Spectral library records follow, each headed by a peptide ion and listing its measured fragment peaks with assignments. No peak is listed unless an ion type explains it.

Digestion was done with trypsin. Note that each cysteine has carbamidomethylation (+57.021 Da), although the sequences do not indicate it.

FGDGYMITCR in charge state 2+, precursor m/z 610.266
86.096/51 "L/I immonium"
104.053/26 "M immonium"
120.081/1000 "F immonium"
136.076/144 "Y immonium"
158.092/14 "y1-NH3"
175.119/77 "y1"
177.102/108 "a2"
193.097/21 "internal GY-CO"
205.097/123 "b2"
221.092/14 "internal GY"
230.077/12 "internal GDG"
262.086/12 "internal TC"
318.123/38 "y2-NH3"
320.124/85 "b3"
335.148/38 "y2"
336.118/32 "internal DGY"
377.145/32 "b4"
419.171/46 "y3-NH3"
436.197/192 "y3"
549.281/234 "y4"
680.321/357 "y5"
843.383/83 "y6"
900.405/135 "y7"
1015.431/101 "y8"
1072.456/113 "y9"
Assignment confidence: confident

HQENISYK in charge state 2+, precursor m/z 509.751
84.081/267 "K-NH3 immonium"
86.097/209 "L/I immonium"
110.071/1000 "H immonium"
129.102/451 "y1-H2O"
130.086/264 "y1-NH3"
136.075/466 "Y immonium"
147.113/425 "y1"
249.099/123 "b2-NH3"
266.124/219 "b2"
310.175/171 "y2"
395.168/36 "b3"
397.210/157 "y3"
622.291/137 "b5"
691.312/145 "b6-H2O"
709.325/72 "b6"
753.379/125 "y6"
864.407/70 "y7-NH3"
881.433/153 "y7"
Assignment confidence: confident

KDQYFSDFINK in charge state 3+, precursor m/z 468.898
101.071/52 "Q immonium"
120.081/1000 "F immonium"
129.102/244 "y1-H2O"
130.086/42 "y1-NH3"
136.076/217 "Y immonium"
147.113/68 "y1"
216.098/33 "internal DQ-CO"
226.118/76 "b2-H2O"
235.108/35 "internal FS"
244.092/62 "internal DQ"
244.129/56 "b2"
261.156/187 "y2"
263.102/27 "internal DF"
350.134/77 "internal FSD"
355.162/21 "b3-NH3"
372.188/61 "b3"
374.239/62 "y3"
518.223/42 "b4-NH3"
521.307/68 "y4"
535.250/144 "b4"
636.335/38 "y5"
682.316/19 "b5"
723.366/112 "y6"
Assignment confidence: confident

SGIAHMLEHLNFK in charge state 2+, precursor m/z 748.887
110.071/1000 "H immonium"
120.081/694 "F immonium"
129.102/664 "y1-H2O"
130.086/189 "y1-NH3"
147.113/478 "y1"
209.103/216 "internal AH"
228.134/67 "internal LN"
234.124/67 "internal NF-CO"
258.145/492 "b3"
262.120/144 "internal NF"
269.106/80 "internal HM"
294.180/358 "y2"
329.182/70 "b4"
391.198/72 "y3-NH3"
408.225/353 "y3"
438.245/313 "a5"
466.243/230 "b5"
511.234/76 "internal HMLE"
521.305/151 "y4"
597.280/299 "b6"
658.370/154 "y5"
710.371/139 "b7"
839.402/270 "b8"
900.490/311 "y7"
958.464/368 "b9-H2O"
976.465/161 "b9"
1031.530/391 "y8"
1089.549/64 "b10"
1168.584/286 "y9"
Assignment confidence: confident